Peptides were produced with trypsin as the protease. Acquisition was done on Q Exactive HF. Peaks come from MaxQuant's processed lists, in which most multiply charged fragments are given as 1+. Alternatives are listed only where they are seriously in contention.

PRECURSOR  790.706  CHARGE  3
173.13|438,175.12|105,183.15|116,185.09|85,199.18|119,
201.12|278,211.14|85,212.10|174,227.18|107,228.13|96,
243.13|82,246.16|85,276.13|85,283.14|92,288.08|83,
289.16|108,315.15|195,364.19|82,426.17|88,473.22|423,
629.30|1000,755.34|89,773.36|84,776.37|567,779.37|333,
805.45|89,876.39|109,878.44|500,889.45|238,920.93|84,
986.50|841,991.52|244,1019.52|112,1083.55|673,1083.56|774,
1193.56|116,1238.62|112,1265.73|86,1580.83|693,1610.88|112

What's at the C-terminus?
Arginine [R].

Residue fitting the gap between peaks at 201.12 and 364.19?
Between the peaks lies a gap of 163.07, matching tyrosine (Y), for which the residue mass is 163.06.

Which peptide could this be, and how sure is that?
TVYFDFQVGDDPPLFPNENR
Certainty: very high, 99%

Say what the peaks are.
173.13 -> a2 | 175.12 -> y1 | 183.15 -> internal-PL-CO | 201.12 -> b2 | 211.14 -> internal-PL | 212.10 -> internal-PN | 228.13 -> internal-QV | 276.13 -> internal-FQ | 288.08 -> internal-GDD | 289.16 -> y2 | 315.15 -> y5++ | 364.19 -> b3 | 426.17 -> internal-YFD | 629.30 -> y5 | 755.34 -> b6-H2O | 773.36 -> b6 | 776.37 -> y6 | 889.45 -> y7 | 986.50 -> y8 | 1083.56 -> y9

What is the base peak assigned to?
The peak at m/z 629.30 comes from y5, that is, the last 5 residues (PNENR), charge 1+.

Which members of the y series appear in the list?
y1, y2, y5, y6, y7, y8 and y9.